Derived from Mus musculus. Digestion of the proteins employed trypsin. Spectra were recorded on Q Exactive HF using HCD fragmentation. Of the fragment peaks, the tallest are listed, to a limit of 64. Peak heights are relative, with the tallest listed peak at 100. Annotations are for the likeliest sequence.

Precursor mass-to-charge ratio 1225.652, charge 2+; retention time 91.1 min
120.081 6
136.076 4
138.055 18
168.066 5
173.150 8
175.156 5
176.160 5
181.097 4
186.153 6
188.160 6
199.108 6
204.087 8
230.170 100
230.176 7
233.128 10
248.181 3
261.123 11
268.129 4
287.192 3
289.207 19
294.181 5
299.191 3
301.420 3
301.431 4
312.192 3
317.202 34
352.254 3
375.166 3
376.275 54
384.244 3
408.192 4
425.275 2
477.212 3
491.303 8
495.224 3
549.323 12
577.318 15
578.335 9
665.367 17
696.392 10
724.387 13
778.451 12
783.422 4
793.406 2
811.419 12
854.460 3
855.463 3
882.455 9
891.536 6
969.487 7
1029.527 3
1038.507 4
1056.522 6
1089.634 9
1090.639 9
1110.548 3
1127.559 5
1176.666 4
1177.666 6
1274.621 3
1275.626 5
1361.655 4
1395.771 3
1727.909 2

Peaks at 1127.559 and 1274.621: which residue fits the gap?
Gap: 147.062 | Match: phenylalanine (F) | Residue mass: 147.068

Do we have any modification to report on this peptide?
Yes. Reportable: a TMT 6/10/11-plex tag on the N-terminus and a TMT 6/10/11-plex tag on K19.

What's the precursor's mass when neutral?
The calculation (m/z − 1.00728) × 2 returns 2449.289 Da.

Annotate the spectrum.
376.28 = y1 +K[TMT6plex]; 491.30 = y2 +D; 578.34 = y3 +S; 665.37 = y4 +S; 778.45 = y5 +L; 891.54 = y6 +I; 1089.63 = y8 +PT; 1176.67 = y9 +S; 317.20 = b1 +[TMT6plex]-S; 577.32 = b3 +PY; 724.39 = b4 +F; 811.42 = b5 +S; 882.46 = b6 +A; 969.49 = b7 +S; 1056.52 = b8 +S; 1127.56 = b9 +A; 1274.62 = b10 +F; 1361.66 = b11 +S; 793.41 = b5-H2O; 1038.51 = b8-H2O; 289.21 = a1; 549.32 = a3; 696.39 = a4; 783.42 = a5; 854.46 = a6; 181.10 = internal PT-H2O; 199.11 = internal PT; 233.13 = internal PY-CO; 261.12 = internal PY; 294.18 = internal PTI-H2O; 312.19 = internal PTI; 408.19 = internal PYF; 425.28 = internal PTIL; 495.22 = internal PYFS; 120.08 = Imm-F; 136.08 = Imm-Y; 230.17 = cleaved tag; 855.46 = a6 isotope; 1090.64 = y8 isotope; 1177.67 = y9 isotope

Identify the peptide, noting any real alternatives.
[TMT6plex]-SPYFSASSAFSPTILSSDK[TMT6plex]
Confidence: 99%

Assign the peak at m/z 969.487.
m/z 969.487, ion b7, the first 7 residues (SPYFSAS), charge 1+.